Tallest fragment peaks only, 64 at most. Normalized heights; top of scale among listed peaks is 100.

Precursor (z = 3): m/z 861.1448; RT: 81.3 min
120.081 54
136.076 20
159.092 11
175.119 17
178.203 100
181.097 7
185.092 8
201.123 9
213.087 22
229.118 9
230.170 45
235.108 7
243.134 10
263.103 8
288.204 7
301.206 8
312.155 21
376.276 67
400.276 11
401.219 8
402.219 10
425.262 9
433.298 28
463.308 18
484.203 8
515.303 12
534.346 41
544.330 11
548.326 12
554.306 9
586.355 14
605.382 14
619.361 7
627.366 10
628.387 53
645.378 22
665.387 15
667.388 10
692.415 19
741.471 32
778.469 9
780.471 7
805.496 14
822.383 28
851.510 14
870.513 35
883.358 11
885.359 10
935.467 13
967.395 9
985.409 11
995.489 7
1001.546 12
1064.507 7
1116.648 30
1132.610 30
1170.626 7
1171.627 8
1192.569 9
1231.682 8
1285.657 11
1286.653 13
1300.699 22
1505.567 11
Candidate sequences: {"(tmt)-GDLLIEFDVSFPDVISAASK(tmt)": "99%"}
Calculated mass: 2580.4093 Da; Mass error: +1.3 ppm; Matched intensity: 53%; Bond coverage: 14 of 19; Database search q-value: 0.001; Source protein: DnaJ homolog subfamily B member 4 (Dnajb4, Q9D832); Protein's organism: Mus musculus; Neutral mass: 2580.413 Da; Stretches of unproven order: G1-D2, F7-D8, S10-F11, P12-V14
Assigned peaks:
120.081: imm F
185.092: PD-CO internal
201.123: IS internal
213.087: PD internal
229.118: DL internal
230.170: intact tag
235.108: SF internal
243.134: IE internal
263.103: FD internal
312.155: PDV internal
376.276: y1
402.219: b2
463.308: y2
515.303: b3
534.346: y3
605.382: y4
628.387: b4
692.415: y5
741.471: b5
805.496: y6
870.513: b6
1116.648: y9
1132.610: b8
1231.682: b9
1300.699: b10-H2O

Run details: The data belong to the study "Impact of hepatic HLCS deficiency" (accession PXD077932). The sample originates from Mus musculus. Conditions of this sample: run type: fraction series; material: liver; genotype: Hlcs floxed; time: 24 h fasted; tmt mix: eGFP-injected control and iCre-injected Hlcs liver knockout; fraction: 9. Protease used: trypsin. Fragmentation by HCD; spectra measured on Orbitrap Fusion Lumos.